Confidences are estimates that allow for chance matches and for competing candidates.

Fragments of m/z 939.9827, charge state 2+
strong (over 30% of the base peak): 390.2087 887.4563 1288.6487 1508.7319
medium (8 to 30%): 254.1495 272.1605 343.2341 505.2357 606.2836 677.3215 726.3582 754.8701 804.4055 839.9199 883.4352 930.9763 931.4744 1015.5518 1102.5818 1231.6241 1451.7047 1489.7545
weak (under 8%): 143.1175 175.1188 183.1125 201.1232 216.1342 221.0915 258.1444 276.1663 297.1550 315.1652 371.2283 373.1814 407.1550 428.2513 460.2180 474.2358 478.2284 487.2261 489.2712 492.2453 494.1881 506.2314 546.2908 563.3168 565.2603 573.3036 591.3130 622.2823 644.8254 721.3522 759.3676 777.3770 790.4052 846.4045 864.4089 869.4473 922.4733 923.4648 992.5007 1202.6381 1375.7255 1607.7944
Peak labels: 175.12 y1 | 183.11 b2-H2O | 201.12 b2 | 216.13 SK internal | 221.09 GY internal | 254.15 b3-H2O | 258.14 SAV internal | 272.16 b3 | 276.17 y2 | 315.17 SAVG internal | 343.23 a4 | 371.23 b4 | 373.18 y3-NH3 | 390.21 y3 | 407.16 GYGE internal | 428.25 b5 | 487.23 y4-H2O | 505.24 y4 | 563.32 a6 | 573.30 b6-H2O | 591.31 b6 | 606.28 y5 | 644.83 y12 2+ | 677.32 y6 | 726.36 y13 2+ | 754.87 y14 2+ | 759.37 b8-H2O | 777.38 b8 | 790.41 y7 | 804.41 y15 2+ | 839.92 y16 2+ | 846.40 b9-H2O | 864.41 b9 | 869.45 y8-H2O | 883.44 y17 2+ | 887.46 y8 | 930.98 precursor-H2O 2+ | 931.47 precursor-NH3 2+ | 992.50 b10 | 1015.55 y9 | 1102.58 y10 | 1202.64 b12 | 1231.62 y11 | 1288.65 y12 | 1451.70 y13 | 1489.75 b15 | 1508.73 y14 | 1607.79 y15
Call: LSAVGYGESKPIATN(+0.98)NTR [99%]
Theoretical neutral mass: 1877.9483 Da
Neutral mass: 1877.951 Da

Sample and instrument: Organism: Maribacter sp. MAR_2009_72. The study asks how particle-associated Maribacter strains degrade laminarin without a canonical polysaccharide utilization locus. Maribacter sp. MAR_2009_72 was grown on limiting casamino acids alone or with added laminarin, glucose or galactose, in triplicate cultures, and whole-cell proteomes were compared. Recorded for this sample: strain: MAR_2009_72 (DSM 29384); material: cells; medium: HaHa_100V with 0.3 g/L casamino acids; treatment: galactose; dose: 2 g/L; time: harvest at OD600 0.25. Proteins were digested with trypsin. Instrument: Q Exactive HF, HCD.